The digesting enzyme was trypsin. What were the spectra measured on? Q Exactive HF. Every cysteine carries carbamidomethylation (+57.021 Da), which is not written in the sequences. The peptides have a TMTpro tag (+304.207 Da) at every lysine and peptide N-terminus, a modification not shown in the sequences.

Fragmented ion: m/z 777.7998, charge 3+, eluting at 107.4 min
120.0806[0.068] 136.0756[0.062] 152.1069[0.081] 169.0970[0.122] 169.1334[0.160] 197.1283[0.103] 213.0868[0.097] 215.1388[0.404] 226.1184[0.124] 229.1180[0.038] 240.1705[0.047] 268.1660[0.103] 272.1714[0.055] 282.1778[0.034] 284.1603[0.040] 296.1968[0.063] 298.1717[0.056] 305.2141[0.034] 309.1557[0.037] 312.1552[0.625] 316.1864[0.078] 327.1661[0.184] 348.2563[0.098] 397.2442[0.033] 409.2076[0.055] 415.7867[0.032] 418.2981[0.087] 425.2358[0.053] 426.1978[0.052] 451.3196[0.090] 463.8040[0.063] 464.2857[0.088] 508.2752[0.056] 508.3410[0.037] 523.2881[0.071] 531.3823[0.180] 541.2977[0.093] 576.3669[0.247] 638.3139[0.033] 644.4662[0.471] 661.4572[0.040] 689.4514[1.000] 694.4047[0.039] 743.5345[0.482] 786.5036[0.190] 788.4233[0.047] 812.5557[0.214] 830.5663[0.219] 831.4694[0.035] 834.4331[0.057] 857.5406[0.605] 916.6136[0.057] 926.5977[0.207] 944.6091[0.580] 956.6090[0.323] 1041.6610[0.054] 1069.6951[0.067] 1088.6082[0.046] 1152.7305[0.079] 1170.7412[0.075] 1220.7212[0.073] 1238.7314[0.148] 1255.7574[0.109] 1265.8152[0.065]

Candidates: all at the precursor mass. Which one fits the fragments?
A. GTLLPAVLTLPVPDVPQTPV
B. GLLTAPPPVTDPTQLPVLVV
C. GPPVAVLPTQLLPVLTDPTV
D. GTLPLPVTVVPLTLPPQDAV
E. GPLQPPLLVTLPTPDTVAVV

Selected: A, GTLLPAVLTLPVPDVPQTPV. Matches among the b and y ions: 10 for A, 2 for B, 1 for C, 2 for D and 0 for E.

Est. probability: 99%
Peaks accounted for: 689.4514 (b(4)), 312.1552 (internal VPD), 857.5406 (b(6)), 215.1388 (y(2)), 956.6090 (b(7)), 576.3669 (b(3)), 786.5036 (b(5)), 327.1661 (internal PQT), 197.1283 (y(2)-H2O), 268.1660 (internal PAV), 541.2977 (y(5)), 1152.7305 (b(9)-H2O), 316.1864 (y(3)), 1170.7412 (b(9)), 523.2881 (y(5)-H2O), 1069.6951 (b(8)), 1265.8152 (b(10)-H2O), 834.4331 (y(8)-H2O), 508.2752 (internal PVPDV), 409.2076 (internal PVPD), 661.4572 (a(4)), 309.1557 (internal PQT-H2O), 305.2141 (whole tag), 638.3139 (internal PDVPQT)